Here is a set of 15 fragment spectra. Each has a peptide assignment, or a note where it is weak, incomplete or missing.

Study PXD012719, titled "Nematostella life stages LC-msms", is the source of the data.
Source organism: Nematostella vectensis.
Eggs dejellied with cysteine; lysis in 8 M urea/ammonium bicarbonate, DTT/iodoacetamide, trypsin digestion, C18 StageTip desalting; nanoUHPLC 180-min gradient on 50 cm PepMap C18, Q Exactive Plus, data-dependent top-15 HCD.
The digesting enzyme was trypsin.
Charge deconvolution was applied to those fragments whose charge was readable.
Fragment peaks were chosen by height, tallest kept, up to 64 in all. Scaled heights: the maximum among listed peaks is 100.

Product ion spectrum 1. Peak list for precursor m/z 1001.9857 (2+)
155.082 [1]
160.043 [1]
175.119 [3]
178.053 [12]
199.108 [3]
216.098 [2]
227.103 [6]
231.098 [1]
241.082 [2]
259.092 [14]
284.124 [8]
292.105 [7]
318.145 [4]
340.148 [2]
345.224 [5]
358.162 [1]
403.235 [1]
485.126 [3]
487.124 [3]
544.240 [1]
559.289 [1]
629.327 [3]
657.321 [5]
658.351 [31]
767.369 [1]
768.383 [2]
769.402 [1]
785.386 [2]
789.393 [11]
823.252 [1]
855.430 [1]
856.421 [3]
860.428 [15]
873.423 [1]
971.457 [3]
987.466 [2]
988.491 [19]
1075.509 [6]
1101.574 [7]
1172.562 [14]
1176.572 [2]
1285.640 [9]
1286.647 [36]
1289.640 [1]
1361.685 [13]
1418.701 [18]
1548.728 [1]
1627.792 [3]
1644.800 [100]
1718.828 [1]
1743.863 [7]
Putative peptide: EEVPEGPYLQAMPSEGLR at M+1
Confidence: confident, 99%
Elemental formula: C87H136N22O30S | Protein match: Eukaryotic translation initiation factor 3 subunit A (v1g190699, A7SK48) | Residues whose order the peaks leave open: P4-E5, P7-Y8, P13-E15, G16-L17
Marked peaks:
mz,ion
1644.800,y15
658.351,y6
988.491,y9
1418.701,y13
860.428,y8
259.092,b2
1361.685,y12
789.393,y7
284.124,PEG internal
1743.863,y16
1101.574,y10
227.103,PE internal
345.224,y3
657.321,PEGPYL internal
318.145,GPY internal
971.457,y9-NH3
199.108,PE-CO internal
175.119,y1
1627.792,y15-NH3
340.148,b3-H2O
241.082,b2-H2O
155.082,GP internal
544.240,PEGPY internal
231.098,a2
358.162,b3

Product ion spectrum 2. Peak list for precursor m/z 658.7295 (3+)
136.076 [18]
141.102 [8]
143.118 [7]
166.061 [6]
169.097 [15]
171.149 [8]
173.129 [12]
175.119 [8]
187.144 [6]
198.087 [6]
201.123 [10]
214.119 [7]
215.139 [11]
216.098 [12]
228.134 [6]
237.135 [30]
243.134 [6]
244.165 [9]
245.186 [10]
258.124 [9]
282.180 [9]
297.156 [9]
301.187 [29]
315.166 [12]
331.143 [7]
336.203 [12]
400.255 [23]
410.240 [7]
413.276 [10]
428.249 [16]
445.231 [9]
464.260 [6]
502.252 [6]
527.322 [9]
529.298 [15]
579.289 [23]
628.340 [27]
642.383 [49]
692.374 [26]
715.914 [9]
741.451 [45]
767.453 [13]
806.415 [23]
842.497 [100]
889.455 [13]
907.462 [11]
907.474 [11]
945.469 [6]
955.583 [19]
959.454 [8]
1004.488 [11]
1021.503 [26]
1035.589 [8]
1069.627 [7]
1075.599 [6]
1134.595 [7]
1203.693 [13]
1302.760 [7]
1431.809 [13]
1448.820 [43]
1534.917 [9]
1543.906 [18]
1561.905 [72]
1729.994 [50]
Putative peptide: VNTLVKPRPPSATSIPAIL
Confidence: probable, 90%
Elemental formula: C90H156N24O25 | Protein match: Pre-mRNA-processing factor 19 (NEMVEDRAFT_v1g199033, A7RLW2) | Residues whose order the peaks leave open: V1-N2, K6-S14, P16-A17
Marked peaks:
mz,ion
1561.905,b15
1729.994,b17
1448.820,b14
400.255,a4
1543.906,b15-H2O
428.249,b4
315.166,b3
245.186,y2
413.276,y4
527.322,b5
715.914,b14-H2O^2+
297.156,b3-H2O
282.180,IPA internal
410.240,b4-H2O
214.119,b2

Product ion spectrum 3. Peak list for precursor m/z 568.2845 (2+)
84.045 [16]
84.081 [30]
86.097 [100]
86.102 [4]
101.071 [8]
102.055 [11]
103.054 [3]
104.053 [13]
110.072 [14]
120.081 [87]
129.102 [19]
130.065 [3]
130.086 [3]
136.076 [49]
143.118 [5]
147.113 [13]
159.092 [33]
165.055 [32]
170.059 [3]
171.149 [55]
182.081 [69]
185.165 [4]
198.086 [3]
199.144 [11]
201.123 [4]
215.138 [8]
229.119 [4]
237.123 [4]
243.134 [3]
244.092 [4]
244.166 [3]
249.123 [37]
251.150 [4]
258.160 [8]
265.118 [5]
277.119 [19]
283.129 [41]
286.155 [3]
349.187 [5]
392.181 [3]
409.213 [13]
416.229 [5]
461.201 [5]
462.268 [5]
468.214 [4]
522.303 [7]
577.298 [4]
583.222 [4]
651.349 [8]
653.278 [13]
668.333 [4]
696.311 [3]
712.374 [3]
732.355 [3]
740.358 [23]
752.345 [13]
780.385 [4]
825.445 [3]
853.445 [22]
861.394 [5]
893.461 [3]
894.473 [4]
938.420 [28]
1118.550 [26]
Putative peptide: KGYIDYITY
Confidence: confident, 99%
Elemental formula: C55H78N10O16 | Protein match: EF-hand domain-containing protein (NEMVEDRAFT_v1g163008, A7RUX1) | Residues whose order the peaks leave open: K1-Y3
Marked peaks:
mz,ion
86.097,imm(L/I)
182.081,y1
136.076,imm(Y)
283.129,y2
84.081,imm(K-NH3)
740.358,b6
853.445,b7
349.187,b3
462.268,b4
265.118,y2-H2O
577.298,b5
825.445,a7
392.181,YID internal

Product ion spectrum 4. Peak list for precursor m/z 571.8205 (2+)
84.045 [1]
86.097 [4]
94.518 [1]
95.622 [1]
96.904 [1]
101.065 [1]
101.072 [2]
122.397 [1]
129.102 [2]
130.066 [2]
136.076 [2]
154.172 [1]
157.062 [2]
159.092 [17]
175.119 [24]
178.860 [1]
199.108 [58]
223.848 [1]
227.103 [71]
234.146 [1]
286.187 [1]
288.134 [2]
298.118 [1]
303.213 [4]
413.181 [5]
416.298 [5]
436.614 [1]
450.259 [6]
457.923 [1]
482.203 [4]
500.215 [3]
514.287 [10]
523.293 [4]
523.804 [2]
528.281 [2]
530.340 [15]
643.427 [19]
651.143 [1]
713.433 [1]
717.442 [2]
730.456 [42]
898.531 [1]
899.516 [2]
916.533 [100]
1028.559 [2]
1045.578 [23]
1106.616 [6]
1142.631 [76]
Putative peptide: PEWSLNIKR
Confidence: confident, 99%
Elemental formula: C52H83N15O14 | Protein match: Vitellogenin (NEMVEDRAFT_v1g205229, A7S177) | Residues whose order the peaks leave open: none
Marked peaks:
mz,ion
916.533,y7
1142.631,precursor
227.103,b2
199.108,a2
730.456,y6
175.119,y1
1045.578,y8
643.427,y5
159.092,imm(W)
530.340,y4
514.287,y8-H2O^2+
450.259,y7-NH3^2+
413.181,b3
416.298,y3
523.293,y8^2+
482.203,b4-H2O
86.097,imm(L/I)
303.213,y2
500.215,b4
899.516,y7-NH3
1028.559,y8-NH3
713.433,y6-NH3
898.531,y7-H2O
286.187,y2-NH3
84.045,imm(E-H2O)

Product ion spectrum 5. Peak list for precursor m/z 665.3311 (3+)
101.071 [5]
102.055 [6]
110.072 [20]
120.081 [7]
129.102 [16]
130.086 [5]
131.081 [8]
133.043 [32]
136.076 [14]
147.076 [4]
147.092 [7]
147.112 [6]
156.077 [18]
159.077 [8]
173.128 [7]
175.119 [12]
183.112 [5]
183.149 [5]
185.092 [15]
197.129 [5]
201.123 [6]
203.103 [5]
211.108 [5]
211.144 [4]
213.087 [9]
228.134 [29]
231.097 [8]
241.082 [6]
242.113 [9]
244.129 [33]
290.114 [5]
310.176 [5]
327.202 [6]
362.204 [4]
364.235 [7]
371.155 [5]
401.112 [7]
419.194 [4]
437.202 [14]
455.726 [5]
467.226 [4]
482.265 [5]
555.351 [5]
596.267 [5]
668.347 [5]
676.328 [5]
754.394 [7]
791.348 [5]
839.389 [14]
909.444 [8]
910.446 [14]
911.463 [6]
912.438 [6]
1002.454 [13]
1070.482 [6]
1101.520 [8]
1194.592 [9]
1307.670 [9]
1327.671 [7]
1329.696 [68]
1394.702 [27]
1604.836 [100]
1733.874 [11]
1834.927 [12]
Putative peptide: SATEPLSLSYSSRPASPSR at M+1
Confidence: probable, 85%
Elemental formula: C84H137N25O31 | Protein match: Calx-beta domain-containing protein (NEMVEDRAFT_v1g246781, A7SQL7) | Residues whose order the peaks leave open: S1-A2, S9-S18
Marked peaks:
mz,ion
1604.836,y15
1394.702,y13
136.076,imm(Y)
175.119,y1
1834.927,y17
1733.874,y16
242.113,b3-H2O
1307.670,y12
1194.592,y11
159.077,b2
131.081,a2
754.394,y14^2+
102.055,imm(E)
371.155,b4-H2O

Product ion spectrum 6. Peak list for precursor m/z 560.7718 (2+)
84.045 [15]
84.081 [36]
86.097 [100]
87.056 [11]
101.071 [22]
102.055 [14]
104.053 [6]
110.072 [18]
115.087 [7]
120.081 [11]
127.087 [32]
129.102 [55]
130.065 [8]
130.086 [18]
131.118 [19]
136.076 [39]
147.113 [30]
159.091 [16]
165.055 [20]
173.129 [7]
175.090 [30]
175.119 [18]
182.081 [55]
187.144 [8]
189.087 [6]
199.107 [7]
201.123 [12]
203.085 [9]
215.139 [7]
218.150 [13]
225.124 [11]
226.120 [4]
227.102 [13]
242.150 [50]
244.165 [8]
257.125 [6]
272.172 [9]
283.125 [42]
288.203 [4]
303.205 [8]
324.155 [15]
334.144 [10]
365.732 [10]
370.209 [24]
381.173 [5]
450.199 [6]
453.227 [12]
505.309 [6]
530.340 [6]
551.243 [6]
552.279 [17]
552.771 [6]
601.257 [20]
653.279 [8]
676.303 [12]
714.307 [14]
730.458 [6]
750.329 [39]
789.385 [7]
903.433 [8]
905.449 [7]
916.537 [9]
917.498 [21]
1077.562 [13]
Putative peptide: LQQPPEGSTY at M+1
Confidence: confident, 99%
Elemental formula: C49H74N12O18 | Protein match: UBC core domain-containing protein (NEMVEDRAFT_v1g195236, A7T0T9) | Residues whose order the peaks leave open: L1-Q2, P5-S8
Marked peaks:
mz,ion
86.097,imm(L/I)
182.081,y1
242.150,b2
283.125,y2
136.076,imm(Y)
750.329,y7
370.209,b3
101.071,imm(Q)
324.155,PPE internal
84.045,imm(E-H2O)
102.055,imm(E)
225.124,b2-NH3
653.279,y6

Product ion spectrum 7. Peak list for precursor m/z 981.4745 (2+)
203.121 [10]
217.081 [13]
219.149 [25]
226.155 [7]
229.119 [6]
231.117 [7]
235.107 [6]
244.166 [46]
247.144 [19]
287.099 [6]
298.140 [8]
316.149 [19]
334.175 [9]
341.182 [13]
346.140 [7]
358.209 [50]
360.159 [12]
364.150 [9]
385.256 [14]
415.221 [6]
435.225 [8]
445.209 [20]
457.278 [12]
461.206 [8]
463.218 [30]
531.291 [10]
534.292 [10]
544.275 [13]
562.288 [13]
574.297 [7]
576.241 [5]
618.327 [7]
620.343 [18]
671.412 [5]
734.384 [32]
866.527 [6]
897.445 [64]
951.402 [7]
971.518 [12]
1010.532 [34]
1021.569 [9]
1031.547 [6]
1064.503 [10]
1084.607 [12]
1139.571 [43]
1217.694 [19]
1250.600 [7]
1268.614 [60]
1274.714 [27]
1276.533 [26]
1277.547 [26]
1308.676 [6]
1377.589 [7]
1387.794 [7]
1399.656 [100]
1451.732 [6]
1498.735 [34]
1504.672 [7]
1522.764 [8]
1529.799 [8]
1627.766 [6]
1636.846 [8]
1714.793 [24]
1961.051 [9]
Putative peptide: VFSEVMEELYNYVNPK at M+1
Confidence: confident, 99%
Elemental formula: C90H133N19O28S | Protein match: Ribonucleoside-diphosphate reductase (NEMVEDRAFT_v1g158066, A7RFW8) | Residues whose order the peaks leave open: V1-F2, P15-K16
Marked peaks:
mz,ion
1399.656,y11
897.445,y7
1268.614,y10
358.209,y3
244.166,y2
1139.571,y9
1010.532,y8
1498.735,y12
734.384,y6
463.218,b4
219.149,a2
1714.793,y14
445.209,b4-H2O
316.149,SEV internal
247.144,b2
620.343,y5
562.288,b5
341.182,y3-NH3
217.081,SE internal
544.275,b5-H2O
457.278,y4
360.159,EVM internal
534.292,a5
1064.503,b9
203.121,VM-CO internal
364.150,FSE internal
334.175,b3
435.225,a4
298.140,SEV-H2O internal
231.117,VM internal
346.140,FSE-H2O internal
1250.600,y10-H2O
226.155,y2-H2O
951.402,b8
1504.672,b12
1627.766,y13
235.107,FS internal
229.119,EV internal

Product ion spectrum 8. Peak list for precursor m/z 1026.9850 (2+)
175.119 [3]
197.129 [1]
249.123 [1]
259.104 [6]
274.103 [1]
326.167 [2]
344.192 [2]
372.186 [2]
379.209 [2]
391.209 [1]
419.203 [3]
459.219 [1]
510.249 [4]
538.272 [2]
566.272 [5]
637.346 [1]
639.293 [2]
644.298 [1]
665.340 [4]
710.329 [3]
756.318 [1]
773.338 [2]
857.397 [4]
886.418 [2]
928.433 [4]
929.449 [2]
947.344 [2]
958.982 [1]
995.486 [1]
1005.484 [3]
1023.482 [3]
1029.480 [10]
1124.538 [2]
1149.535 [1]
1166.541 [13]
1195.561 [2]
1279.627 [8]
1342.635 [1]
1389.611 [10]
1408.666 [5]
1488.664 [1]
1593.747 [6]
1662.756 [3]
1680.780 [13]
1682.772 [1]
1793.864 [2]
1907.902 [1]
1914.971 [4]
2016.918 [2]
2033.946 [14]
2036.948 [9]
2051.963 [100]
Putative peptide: SGNISGQELHTAFAEMGFR at M+1
Confidence: confident, 99%
Elemental formula: C88H134N26O29S | Protein match: EF-hand domain-containing protein (NEMVEDRAFT_v1g99837, A7S0B4) | Residues whose order the peaks leave open: S1-G2, G6-Q7, G17-F18
Marked peaks:
mz,ion
2051.963,precursor
1166.541,y10
1680.780,y15
1029.480,y9
1279.627,y11
1593.747,y14
259.104,b3
1408.666,y12
510.249,y4
928.433,y8
857.397,y7
710.329,y6
1023.482,b10
1662.756,y15-H2O
1005.484,b10-H2O
175.119,y1
1124.538,b11
344.192,a4
639.293,y5
1793.864,y16
773.338,b8
379.209,y3
372.186,b4
886.418,b9
1195.561,b12
756.318,b8-NH3
1342.635,b13
995.486,a10
459.219,b5
644.298,b7
1907.902,y17

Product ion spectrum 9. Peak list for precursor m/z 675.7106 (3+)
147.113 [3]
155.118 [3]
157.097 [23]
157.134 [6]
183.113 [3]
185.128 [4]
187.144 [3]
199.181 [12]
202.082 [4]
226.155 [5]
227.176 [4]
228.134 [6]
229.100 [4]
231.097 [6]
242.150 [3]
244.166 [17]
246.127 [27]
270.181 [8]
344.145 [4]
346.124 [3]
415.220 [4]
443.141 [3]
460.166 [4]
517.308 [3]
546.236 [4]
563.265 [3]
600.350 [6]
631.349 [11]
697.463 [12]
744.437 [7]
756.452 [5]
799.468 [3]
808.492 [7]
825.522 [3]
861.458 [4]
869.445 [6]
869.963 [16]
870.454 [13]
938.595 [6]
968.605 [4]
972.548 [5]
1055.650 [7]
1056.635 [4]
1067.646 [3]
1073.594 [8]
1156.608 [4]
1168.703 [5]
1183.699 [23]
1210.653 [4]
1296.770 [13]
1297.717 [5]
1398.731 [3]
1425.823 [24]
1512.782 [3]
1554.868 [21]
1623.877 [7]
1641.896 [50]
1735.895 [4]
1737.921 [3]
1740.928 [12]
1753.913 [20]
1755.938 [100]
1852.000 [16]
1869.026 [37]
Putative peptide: [Carbamyl]-LINSEEIQSVIRPMKPK
Confidence: probable, 85%
Elemental formula: C88H153N25O27S | Protein match: Large ribosomal subunit protein uL4 C-terminal domain-containing protein (NEMVEDRAFT_v1g237610, A7SZ61) | Residues whose order the peaks leave open: V10-I11, P13-K15
Marked peaks:
mz,ion
1755.938,y15
1641.896,y14
1869.026,y16
1425.823,y12
157.097,b1
1183.699,y10
1554.868,y13
244.166,y2
1852.000,y16-NH3
869.963,y15-NH3^2+
1296.770,y11
270.181,b2
1623.877,y14-H2O
1055.650,y9
600.350,y5
228.134,IN internal
226.155,y2-H2O
756.452,y6
229.100,PM internal
968.605,y8
460.166,NSEE internal
202.082,NS internal
147.113,y1
1737.921,y15-H2O
242.150,IQ internal
346.124,SEE internal

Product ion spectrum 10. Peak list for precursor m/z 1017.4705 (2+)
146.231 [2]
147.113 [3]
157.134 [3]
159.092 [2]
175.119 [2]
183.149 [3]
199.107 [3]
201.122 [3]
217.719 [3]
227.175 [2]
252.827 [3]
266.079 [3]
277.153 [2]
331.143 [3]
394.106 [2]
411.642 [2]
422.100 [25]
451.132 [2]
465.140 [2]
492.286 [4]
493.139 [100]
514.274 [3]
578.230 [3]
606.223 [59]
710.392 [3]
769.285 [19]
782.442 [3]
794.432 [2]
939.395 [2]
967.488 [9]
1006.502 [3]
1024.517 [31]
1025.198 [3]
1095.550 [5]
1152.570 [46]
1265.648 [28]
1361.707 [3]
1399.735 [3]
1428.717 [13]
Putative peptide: C[Pyro-carbamidomethyl]DYALYLGAGPTNYTMLK
Confidence: likely, 70%
Marked peaks:
mz,ion
493.139,b4
606.223,b5
1152.570,y11
1024.517,y9
1265.648,y12
422.100,b3
769.285,b6
1428.717,y13
967.488,y8
1095.550,y10
492.286,y4
147.113,y1
1006.502,y9-H2O
199.107,PT internal
578.230,a5
394.106,a3
939.395,b8
277.153,LY internal

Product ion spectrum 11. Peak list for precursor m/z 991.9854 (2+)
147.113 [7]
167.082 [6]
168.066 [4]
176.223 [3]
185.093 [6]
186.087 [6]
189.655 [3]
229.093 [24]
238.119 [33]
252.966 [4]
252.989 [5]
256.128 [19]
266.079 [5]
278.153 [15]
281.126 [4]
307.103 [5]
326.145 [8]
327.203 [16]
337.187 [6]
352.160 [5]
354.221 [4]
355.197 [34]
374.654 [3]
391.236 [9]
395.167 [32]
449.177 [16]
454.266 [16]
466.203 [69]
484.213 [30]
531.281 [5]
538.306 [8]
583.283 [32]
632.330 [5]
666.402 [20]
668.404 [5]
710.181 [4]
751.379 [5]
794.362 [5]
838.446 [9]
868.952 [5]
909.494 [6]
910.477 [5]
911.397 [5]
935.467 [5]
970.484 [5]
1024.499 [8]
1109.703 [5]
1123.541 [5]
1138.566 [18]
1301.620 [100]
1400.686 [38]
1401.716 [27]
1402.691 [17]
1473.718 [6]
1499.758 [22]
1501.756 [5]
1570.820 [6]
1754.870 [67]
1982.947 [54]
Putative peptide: [Carbamyl]-ANPSAVVYNDAGDKFLMK
Confidence: probable, 90%
Elemental formula: C87H135N23O28S | Protein match: Protein disulfide-isomerase (NEMVEDRAFT_v1g218982, A7SXD7) | Residues whose order the peaks leave open: A1-N2, S4-A5, N9-D10, G12-D13
Marked peaks:
mz,ion
1301.620,y11
466.203,b5-H2O
1754.870,y16
1400.686,y12
355.197,PSAV internal
238.119,PSA-H2O internal
583.283,b6
395.167,b4-H2O
484.213,b5
229.093,b2
1499.758,y13
666.402,y5
256.128,PSA internal
1138.566,y10
454.266,PSAVV internal
278.153,y2
391.236,y3
838.446,y7
326.145,b3
538.306,y4
147.113,y1
909.494,y8
185.093,PS internal
167.082,PS-H2O internal

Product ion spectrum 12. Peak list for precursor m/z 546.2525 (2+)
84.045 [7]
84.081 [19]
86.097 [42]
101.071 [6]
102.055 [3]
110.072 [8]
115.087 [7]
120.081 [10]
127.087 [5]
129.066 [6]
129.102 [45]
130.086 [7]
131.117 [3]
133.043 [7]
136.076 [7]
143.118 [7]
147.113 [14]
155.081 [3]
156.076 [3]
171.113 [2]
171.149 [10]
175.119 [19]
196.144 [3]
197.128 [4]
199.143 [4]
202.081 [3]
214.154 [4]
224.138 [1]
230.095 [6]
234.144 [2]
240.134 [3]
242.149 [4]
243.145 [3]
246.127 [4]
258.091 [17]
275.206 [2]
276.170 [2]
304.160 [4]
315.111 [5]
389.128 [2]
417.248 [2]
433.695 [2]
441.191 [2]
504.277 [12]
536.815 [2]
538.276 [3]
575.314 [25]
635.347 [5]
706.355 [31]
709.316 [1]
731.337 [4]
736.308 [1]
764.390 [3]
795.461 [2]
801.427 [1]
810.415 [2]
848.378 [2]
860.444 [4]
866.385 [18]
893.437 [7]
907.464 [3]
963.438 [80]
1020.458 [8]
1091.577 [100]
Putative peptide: AGPC[Carbamidomethyl]MASIER
Confidence: confident, 99%
Elemental formula: C43H74N14O15S2 | Protein match: BPTI/Kunitz inhibitor domain-containing protein (NEMVEDRAFT_v1g114134, A7SDB9) | Residues whose order the peaks leave open: none
Marked peaks:
mz,ion
963.438,y8
86.097,imm(L/I)
706.355,y6
575.314,y5
175.119,y1
866.385,y7
258.091,PC[Carbamidomethyl] internal
504.277,y4
1020.458,y9
133.043,imm(C(cam))
84.045,imm(E-H2O)
230.095,PC[Carbamidomethyl]-CO internal
101.071,a2
129.066,b2
127.087,GP-CO internal
315.111,GPC[Carbamidomethyl] internal
304.160,y2
155.081,GP internal
102.055,imm(E)
848.378,y7-H2O
417.248,y3
433.695,y7^2+
389.128,PC[Carbamidomethyl]M internal

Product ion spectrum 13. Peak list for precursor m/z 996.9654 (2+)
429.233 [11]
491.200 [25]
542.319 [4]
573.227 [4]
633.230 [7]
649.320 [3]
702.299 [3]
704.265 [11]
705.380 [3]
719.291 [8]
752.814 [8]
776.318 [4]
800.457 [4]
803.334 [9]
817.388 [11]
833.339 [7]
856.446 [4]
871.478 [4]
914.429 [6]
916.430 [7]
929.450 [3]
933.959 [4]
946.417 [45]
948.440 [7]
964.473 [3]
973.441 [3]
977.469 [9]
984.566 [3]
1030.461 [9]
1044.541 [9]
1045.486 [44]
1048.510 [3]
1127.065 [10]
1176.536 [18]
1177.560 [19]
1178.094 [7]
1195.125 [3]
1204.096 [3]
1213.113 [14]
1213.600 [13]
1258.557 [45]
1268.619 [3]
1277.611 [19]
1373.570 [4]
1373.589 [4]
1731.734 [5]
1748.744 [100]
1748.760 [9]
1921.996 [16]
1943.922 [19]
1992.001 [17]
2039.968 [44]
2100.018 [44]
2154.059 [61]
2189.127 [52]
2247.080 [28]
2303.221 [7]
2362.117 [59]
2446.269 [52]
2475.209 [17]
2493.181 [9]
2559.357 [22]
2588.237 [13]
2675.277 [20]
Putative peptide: MLMDPMGGIVMTNDGNAIL
Confidence: probable, 90%
Elemental formula: C83H141N21O27S4 | Residues whose order the peaks leave open: M1-D4, P5-M6, T12-A17
Marked peaks:
mz,ion
1748.744,b17
946.417,b9
1045.486,b10
491.200,b4
1176.536,b11
719.291,b6
948.440,y9
833.339,b8
1731.734,b17-NH3
1373.589,b13-H2O
776.318,b7

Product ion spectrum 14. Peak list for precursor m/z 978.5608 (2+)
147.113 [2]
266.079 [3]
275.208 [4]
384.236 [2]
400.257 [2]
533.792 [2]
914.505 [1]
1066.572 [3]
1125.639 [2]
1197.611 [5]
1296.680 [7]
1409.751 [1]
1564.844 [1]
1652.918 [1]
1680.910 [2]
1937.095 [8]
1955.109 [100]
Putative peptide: LNRLPAAASGDMVLATVKK at M+1
Confidence: probable, 90%
Elemental formula: C85H151N25O25S | Protein match: Large ribosomal subunit protein uL14 (NEMVEDRAFT_v1g94285, A7RUW3) | Residues whose order the peaks leave open: L1-R3, L4-D11, A15-V17
Marked peaks:
mz,ion
1955.109,precursor
1296.680,b13
1197.611,b12
275.208,y2
1066.572,b11
1680.910,b17
384.236,b3
533.792,b11^2+
147.113,y1
1652.918,a17
1409.751,b14
1564.844,b16-NH3

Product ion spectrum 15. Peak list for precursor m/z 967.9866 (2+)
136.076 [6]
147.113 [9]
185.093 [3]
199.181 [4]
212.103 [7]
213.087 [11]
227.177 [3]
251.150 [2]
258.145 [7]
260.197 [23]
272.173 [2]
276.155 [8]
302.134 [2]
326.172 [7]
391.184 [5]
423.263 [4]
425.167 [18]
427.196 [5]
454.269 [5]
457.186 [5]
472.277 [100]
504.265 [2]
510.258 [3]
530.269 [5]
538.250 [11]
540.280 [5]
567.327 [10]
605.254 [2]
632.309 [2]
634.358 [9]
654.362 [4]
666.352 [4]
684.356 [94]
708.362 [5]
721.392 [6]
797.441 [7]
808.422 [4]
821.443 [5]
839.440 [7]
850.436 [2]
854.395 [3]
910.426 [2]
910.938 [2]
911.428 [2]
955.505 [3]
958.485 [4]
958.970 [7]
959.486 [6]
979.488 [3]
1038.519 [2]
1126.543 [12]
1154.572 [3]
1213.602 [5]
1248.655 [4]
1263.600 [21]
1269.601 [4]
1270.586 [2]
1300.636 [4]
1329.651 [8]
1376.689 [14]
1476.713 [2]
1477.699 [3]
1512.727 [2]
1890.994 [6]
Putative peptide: GAQTSILHFEESPNYIK at M+1
Confidence: confident, 99%
Elemental formula: C87H132N22O28 | Protein match: Uncharacterized protein (NEMVEDRAFT_v1g226879, A7S667) | Residues whose order the peaks leave open: G1-Q3, T4-I6, P13-N14
Marked peaks:
mz,ion
260.197,y2
1263.600,y10
1376.689,y11
1126.543,y9
634.358,y5
147.113,y1
958.970,precursor-NH3^2+
839.440,y14^2+
136.076,imm(Y)
721.392,y6
427.196,b5-H2O
540.280,b6-H2O
1213.602,b11
1300.636,b12
958.485,precursor-H2O^2+
808.422,b8
423.263,y3
979.488,y8
955.505,b9
850.436,y7
632.309,y10^2+